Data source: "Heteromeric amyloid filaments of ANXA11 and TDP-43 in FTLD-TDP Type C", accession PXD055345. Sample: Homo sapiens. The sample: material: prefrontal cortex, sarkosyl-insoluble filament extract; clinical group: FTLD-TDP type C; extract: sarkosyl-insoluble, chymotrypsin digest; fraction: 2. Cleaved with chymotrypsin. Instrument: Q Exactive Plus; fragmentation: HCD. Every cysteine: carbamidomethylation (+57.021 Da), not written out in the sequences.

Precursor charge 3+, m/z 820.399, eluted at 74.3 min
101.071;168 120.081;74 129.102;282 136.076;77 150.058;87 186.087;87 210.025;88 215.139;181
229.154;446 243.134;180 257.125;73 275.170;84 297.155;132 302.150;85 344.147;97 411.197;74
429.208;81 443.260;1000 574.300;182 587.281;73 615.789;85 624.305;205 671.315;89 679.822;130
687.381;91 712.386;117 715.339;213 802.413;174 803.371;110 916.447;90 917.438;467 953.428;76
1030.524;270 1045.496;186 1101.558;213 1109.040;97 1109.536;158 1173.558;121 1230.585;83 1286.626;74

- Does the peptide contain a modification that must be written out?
  Yes. On the peptide: oxidation on M3.

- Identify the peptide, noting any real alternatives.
  IEM(+15.99)EQRLEQGQAIDDLMPAQK
Match probability: 0.99

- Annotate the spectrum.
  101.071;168 [imm(Q)] 120.081;74 [?] 129.102;282 [y1-H2O] 136.076;77 [?] 150.058;87 [?] 186.087;87 [internal-QG] 210.025;88 [?] 215.139;181 [a2]
229.154;446 [?] 243.134;180 [b2] 257.125;73 [internal-GQA] 275.170;84 [y2] 297.155;132 [internal-PAQ] 302.150;85 [?] 344.147;97 [internal-IDD] 411.197;74 [?]
429.208;81 [?] 443.260;1000 [y4] 574.300;182 [y5] 587.281;73 [b9 2+] 615.789;85 [b10 2+] 624.305;205 [?] 671.315;89 [b11-NH3 2+] 679.822;130 [b11 2+]
687.381;91 [y6] 712.386;117 [?] 715.339;213 [b12 2+] 802.413;174 [y7] 803.371;110 [b6] 916.447;90 [b7] 917.438;467 [y8] 953.428;76 [?]
1030.524;270 [y9] 1045.496;186 [b8] 1101.558;213 [y10] 1109.040;97 [y19 2+] 1109.536;158 [y19 2+ iso1] 1173.558;121 [b9] 1230.585;83 [b10] 1286.626;74 [y12]

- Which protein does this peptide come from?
  Creatine kinase B-type (CKB, P12277), residues 361 to 381.

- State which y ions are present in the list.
  y2, y4, y5, y6, y7, y8, y9, y10, y12 and y19.